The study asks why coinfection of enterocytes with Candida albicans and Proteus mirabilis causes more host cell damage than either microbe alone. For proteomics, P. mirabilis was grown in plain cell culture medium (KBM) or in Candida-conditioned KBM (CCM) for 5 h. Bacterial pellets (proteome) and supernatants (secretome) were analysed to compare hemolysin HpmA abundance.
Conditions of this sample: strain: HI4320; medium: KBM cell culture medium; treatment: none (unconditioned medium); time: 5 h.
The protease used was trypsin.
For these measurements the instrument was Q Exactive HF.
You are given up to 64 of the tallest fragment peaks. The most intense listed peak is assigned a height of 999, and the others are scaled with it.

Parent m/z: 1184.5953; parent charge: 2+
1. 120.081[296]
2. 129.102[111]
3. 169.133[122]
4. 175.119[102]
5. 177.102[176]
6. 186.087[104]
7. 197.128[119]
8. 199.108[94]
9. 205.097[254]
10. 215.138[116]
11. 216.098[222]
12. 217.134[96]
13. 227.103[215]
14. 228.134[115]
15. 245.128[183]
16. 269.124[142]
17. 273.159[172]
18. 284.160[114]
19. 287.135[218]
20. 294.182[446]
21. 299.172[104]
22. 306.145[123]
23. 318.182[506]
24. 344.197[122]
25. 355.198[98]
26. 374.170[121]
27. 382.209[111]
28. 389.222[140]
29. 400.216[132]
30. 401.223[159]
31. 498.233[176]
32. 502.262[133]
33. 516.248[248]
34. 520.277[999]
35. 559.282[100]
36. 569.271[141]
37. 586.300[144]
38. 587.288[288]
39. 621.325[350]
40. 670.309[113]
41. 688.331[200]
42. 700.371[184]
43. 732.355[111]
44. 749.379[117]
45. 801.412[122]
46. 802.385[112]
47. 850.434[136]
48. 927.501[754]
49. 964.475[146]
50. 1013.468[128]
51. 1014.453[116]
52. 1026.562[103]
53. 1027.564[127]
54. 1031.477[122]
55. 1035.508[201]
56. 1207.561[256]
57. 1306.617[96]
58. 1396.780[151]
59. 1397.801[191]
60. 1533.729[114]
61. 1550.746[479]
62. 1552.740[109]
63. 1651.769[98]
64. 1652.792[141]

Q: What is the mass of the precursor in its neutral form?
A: M = (m/z − 1.00728) × 2 = 2367.176 Da.

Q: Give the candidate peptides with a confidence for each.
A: GFIANTLTPFVGDANTQTPEFK 0.99

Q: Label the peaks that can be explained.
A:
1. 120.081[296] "immonium F"
2. 129.102[111] "y(1)-H2O"
3. 169.133[122] "?"
4. 175.119[102] "?"
5. 177.102[176] "a(2)"
6. 186.087[104] "internal AN"
7. 197.128[119] "internal TL-H2O"
8. 199.108[94] "internal TP"
9. 205.097[254] "b(2)"
10. 215.138[116] "internal TL"
11. 216.098[222] "internal NT"
12. 217.134[96] "internal PF-CO"
13. 227.103[215] "internal PE"
14. 228.134[115] "?"
15. 245.128[183] "internal PF"
16. 269.124[142] "internal ANT-H2O"
17. 273.159[172] "?"
18. 284.160[114] "?"
19. 287.135[218] "internal ANT"
20. 294.182[446] "y(2)"
21. 299.172[104] "internal IAN"
22. 306.145[123] "?"
23. 318.182[506] "b(3)"
24. 344.197[122] "internal PFV"
25. 355.198[98] "?"
26. 374.170[121] "internal PEF"
27. 382.209[111] "?"
28. 389.222[140] "b(4)"
29. 400.216[132] "?"
30. 401.223[159] "?"
31. 498.233[176] "?"
32. 502.262[133] "y(4)-H2O"
33. 516.248[248] "internal PFVGD"
34. 520.277[999] "y(4)"
35. 559.282[100] "?"
36. 569.271[141] "?"
37. 586.300[144] "b(6)-H2O"
38. 587.288[288] "b(6)-NH3"
39. 621.325[350] "y(5)"
40. 670.309[113] "?"
41. 688.331[200] "?"
42. 700.371[184] "b(7)-NH3"
43. 732.355[111] "y(6)-NH3"
44. 749.379[117] "y(6)"
45. 801.412[122] "b(8)-NH3"
46. 802.385[112] "?"
47. 850.434[136] "y(7)"
48. 927.501[754] "?"
49. 964.475[146] "y(8)"
50. 1013.468[128] "?"
51. 1014.453[116] "?"
52. 1026.562[103] "?"
53. 1027.564[127] "?"
54. 1031.477[122] "?"
55. 1035.508[201] "y(9)"
56. 1207.561[256] "y(11)"
57. 1306.617[96] "y(12)"
58. 1396.780[151] "?"
59. 1397.801[191] "?"
60. 1533.729[114] "y(14)-NH3"
61. 1550.746[479] "y(14)"
62. 1552.740[109] "?"
63. 1651.769[98] "?"
64. 1652.792[141] "?"